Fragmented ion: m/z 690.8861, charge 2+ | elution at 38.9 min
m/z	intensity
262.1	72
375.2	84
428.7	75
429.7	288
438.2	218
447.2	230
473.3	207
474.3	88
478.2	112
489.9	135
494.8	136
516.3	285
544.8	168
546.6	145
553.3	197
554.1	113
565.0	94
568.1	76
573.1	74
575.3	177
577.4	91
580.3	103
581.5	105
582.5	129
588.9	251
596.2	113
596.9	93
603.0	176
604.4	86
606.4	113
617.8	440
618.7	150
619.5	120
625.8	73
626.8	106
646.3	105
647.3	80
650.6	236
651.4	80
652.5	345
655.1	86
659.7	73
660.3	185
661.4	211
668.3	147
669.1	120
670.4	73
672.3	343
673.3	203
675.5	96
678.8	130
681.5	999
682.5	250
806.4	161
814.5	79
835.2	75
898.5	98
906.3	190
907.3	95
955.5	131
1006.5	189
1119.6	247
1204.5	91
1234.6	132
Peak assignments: 262.1 is y2 +DK | 375.2 is y3 +I | 575.3 is y5 +SI | 577.4 is y10^2+ | 478.2 is b4 | 606.4 is b5 +Q | 806.4 is b7 +AE | 1006.5 is b9 +SI | 1119.6 is b10 +I | 1234.6 is b11 +D | 617.8 is b11^2+ | 660.3 is b6-NH3 | 681.5 is precursor-H2O^2+
Best hit: RALHQAESIIDK
Probability correct: 99%
Precursor mass error: +4.0 ppm | Matched intensity: 29% | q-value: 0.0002 | Source protein: Small ribosomal subunit protein bS20 (rpsT, A0A1E7Z068) | Protein positions: 49-60 | Organism: Acidithiobacillus caldus | Neutral mass: 1379.758 Da | Order not fixed by the main ion series: R1-A2, L3-H4, A6-E7, S8-I9

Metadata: organism=Acidithiobacillus caldus. Sample conditions: strain: DSM 8584; genome: GCF_000175575.2; setting: axenic continuous culture, 38 °C; medium: Mackintosh basal salt medium with 5 mM potassium tetrathionate, pH 2.0. The protease used was trypsin. The measurements used LTQ Orbitrap Elite as the mass spectrometer and CID for fragmentation. Expect fragment mass errors of up to 0.5 m/z.